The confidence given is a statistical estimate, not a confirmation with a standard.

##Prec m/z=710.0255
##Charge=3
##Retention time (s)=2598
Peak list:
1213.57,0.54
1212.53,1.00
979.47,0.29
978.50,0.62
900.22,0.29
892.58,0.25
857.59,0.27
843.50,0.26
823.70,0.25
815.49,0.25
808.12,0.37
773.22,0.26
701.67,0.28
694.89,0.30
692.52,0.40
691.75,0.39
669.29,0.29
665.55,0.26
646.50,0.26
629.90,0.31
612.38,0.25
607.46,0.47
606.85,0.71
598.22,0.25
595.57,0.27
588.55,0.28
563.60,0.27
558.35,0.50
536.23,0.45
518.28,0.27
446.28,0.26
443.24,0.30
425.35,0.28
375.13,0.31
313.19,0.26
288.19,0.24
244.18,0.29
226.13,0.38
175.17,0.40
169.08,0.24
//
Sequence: SNKIFVGGIPHNC(+57.02)GETELR
How sure: 0.99
Chemical formula: C91H146N28O29S
Calculated monoisotopic mass: 2127.0531 Da
Precursor error: +0.7 ppm
Neutral mass: 2127.055 Da
Order not fixed by the main ion series: S1-K3, F5-G7, G8-I9, N12-E15, T16-E17
Peak labels:
ion	m/z
y10	1212.53
y10²⁺	606.85
y8	978.50
y10 iso1	1213.57
y9²⁺	558.35
y1	175.17
y12²⁺	691.75
b4	443.24
y8 iso1	979.47
y16²⁺	900.22
y4	518.28
b3-NH3	313.19
y15²⁺	843.50
y10-NH3²⁺ or y10-H2O²⁺	598.22
y2	288.19

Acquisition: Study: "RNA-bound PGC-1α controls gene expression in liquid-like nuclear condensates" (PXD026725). Source species: Mus musculus. Proteins were cut into peptides with trypsin. The fragment scans are low resolution (about ±0.5 m/z).